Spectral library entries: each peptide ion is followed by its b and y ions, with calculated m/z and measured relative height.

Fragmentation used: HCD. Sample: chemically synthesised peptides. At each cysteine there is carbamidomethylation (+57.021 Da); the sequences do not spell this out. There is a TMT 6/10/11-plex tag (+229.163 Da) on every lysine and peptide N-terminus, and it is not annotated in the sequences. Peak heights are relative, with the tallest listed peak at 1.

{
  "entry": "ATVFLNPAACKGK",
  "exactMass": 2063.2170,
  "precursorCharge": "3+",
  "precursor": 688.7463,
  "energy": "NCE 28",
  "mz_array": [301.207, 376.276, 395.781, 402.255, 433.297, 475.797, 501.323, 511.315, 595.360, 648.392, 652.381, 708.924, 761.476, 782.458, 816.471, 831.992, 844.982, 875.519, 882.516, 950.586, 1021.623, 1189.713],
  "intensity_array": [0.327, 0.192, 0.077, 0.192, 0.212, 0.135, 0.250, 0.250, 1.000, 0.327, 0.423, 0.308, 0.250, 0.500, 0.231, 0.154, 0.096, 0.461, 0.385, 0.135, 0.096, 0.077],
  "ion": ["b1", "y1", "y3 2+", "b2", "y2", "y4 2+", "b3", "y5 2+", "y7 2+", "b4", "y8 2+", "y9 2+", "b5", "y10 2+", "b11 2+", "y11 2+", "b12 2+", "b6", "y12 2+", "y4", "y5", "y7"]
}

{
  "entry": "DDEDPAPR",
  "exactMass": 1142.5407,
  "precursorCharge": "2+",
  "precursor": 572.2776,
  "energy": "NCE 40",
  "mz_array": [175.119, 272.172, 343.209, 345.197, 440.262, 460.224, 589.267, 684.331, 704.294, 801.346, 872.383],
  "intensity_array": [0.090, 0.070, 0.030, 0.070, 1.000, 0.100, 0.100, 0.010, 0.570, 0.010, 0.030],
  "ion": ["y1", "y2", "y3", "b1", "y4", "b2", "b3", "y6", "b4", "b5", "b6"]
}

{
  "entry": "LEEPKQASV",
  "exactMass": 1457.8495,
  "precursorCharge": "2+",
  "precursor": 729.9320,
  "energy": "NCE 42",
  "mz_array": [205.118, 343.254, 472.297, 528.329, 592.358, 601.339, 627.877, 671.393, 698.392, 761.472, 858.525, 987.567, 1116.610],
  "intensity_array": [0.050, 0.610, 0.900, 0.270, 0.460, 1.000, 0.190, 0.140, 0.100, 0.110, 0.800, 0.100, 0.140],
  "ion": ["y2", "b1", "b2", "b5 2+", "b6 2+", "b3", "b7 2+", "b8 2+", "b4", "y5", "y6", "y7", "y8"]
}